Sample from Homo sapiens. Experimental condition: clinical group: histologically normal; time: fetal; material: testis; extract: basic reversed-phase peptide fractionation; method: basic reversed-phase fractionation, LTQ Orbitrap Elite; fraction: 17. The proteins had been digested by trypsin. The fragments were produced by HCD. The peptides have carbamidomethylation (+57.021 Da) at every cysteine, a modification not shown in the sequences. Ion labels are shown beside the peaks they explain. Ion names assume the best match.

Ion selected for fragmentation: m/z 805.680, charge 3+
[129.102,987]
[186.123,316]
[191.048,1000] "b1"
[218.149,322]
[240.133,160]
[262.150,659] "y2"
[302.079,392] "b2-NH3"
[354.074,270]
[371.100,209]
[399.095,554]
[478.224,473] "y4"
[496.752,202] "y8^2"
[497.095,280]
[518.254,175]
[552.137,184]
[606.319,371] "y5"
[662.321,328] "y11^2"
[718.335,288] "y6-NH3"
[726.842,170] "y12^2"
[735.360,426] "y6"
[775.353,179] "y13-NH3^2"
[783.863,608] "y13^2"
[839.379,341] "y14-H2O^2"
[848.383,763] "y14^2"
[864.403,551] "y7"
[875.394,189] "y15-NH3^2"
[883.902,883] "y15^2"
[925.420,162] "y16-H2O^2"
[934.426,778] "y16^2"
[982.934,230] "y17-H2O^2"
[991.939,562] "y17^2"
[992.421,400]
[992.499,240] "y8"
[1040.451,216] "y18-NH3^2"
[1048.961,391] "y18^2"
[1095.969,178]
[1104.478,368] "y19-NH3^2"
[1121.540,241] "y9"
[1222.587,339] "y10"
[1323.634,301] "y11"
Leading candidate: [Carbamyl]-M[Oxidation]QNDTAENETTEKEEKSESR
Match confidence: 99%
Chemical formula: C92H151N29O45S
From protein: Caldesmon (CALD1, Q05682)
Protein positions: 137-156
Residues the ladder does not order: S17-E18, S19-R20